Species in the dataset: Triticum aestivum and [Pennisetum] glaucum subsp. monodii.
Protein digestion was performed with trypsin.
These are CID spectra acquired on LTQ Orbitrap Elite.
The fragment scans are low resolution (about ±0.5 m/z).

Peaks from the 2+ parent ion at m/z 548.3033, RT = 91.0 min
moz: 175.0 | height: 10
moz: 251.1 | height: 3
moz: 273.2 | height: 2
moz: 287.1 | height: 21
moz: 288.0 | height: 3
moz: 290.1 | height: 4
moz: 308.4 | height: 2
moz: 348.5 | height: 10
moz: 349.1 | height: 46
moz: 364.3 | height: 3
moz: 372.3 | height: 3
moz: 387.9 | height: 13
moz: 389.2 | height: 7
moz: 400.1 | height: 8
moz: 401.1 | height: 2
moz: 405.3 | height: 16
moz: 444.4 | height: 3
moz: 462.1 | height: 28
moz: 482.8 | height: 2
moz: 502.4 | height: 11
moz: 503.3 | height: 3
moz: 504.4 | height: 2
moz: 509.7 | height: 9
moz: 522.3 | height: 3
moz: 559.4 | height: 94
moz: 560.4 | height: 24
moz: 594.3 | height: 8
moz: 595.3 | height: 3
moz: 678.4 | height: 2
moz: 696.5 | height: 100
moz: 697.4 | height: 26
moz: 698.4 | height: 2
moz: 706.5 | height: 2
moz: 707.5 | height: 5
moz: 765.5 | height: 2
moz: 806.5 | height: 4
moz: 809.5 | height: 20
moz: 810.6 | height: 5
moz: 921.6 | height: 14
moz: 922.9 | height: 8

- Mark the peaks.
  175.0 y(1) +R; 290.1 y(2) +D; 389.2 y(3) +V; 502.4 y(4) +L; 559.4 y(5) +G; 696.5 y(6) +H; 349.1 y(6)^2; 809.5 y(7) +L; 405.3 y(7)^2; 462.1 y(8)^2 +L; 287.1 b(2) +[Acetyl]-ML; 400.1 b(3) +L; 594.3 b(5) +HG; 707.5 b(6) +L; 806.5 b(7) +V; 921.6 b(8) +D; 273.2 y(2)-NH3; 678.4 y(6)-H2O; 401.1 b(3) M+1; 503.3 y(4) M+1; 560.4 y(5) M+1; 595.3 b(5) M+1; 697.4 y(6) M+1; 810.6 y(7) M+1

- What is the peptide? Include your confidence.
  - [Acetyl]-MLLHGLVDR	near certain, 99%

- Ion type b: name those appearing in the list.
  b2, b3, b5, b6, b7 and b8.

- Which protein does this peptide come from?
  Lipoxygenase (CFC21_060313, A0A9R1KFG8, Triticum aestivum), residues 1 to 9 (not unique: other genes encoding it, 4).

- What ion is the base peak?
  The identity of the m/z 696.5 peak is y(6): the last 6 residues (HGLVDR), charge 1+.

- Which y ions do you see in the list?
  y1, y2, y3, y4, y5, y6, y7 and y8.